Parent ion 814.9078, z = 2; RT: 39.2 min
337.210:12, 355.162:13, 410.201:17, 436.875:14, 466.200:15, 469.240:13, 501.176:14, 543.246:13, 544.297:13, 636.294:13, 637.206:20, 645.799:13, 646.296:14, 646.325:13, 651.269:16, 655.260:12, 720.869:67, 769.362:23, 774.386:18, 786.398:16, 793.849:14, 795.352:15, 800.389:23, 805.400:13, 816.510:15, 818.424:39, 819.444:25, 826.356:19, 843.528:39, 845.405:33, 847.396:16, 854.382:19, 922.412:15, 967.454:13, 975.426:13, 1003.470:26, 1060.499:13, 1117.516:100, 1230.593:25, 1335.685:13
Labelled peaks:
y9 1003.47
y10 1060.50
y11 1117.52
y12 1230.59
y14++ 720.87
Likeliest peptide: STPLLGGPADTSLDER [high, 90%]
Modifications: none | Molecular formula: C68H113N19O27 | Calculated mass: 1627.8053 Da | Mass error: -2.6 ppm | Backbone bonds with an ion: 5 of 15 | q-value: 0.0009 | Neutral mass: 1627.801 Da

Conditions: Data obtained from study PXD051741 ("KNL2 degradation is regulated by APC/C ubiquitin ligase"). The origin of the sample is Arabidopsis thaliana. The sample: extract: IgG bead affinity purification, in-gel tryptic digest. Protease used: trypsin. The data come from maXis.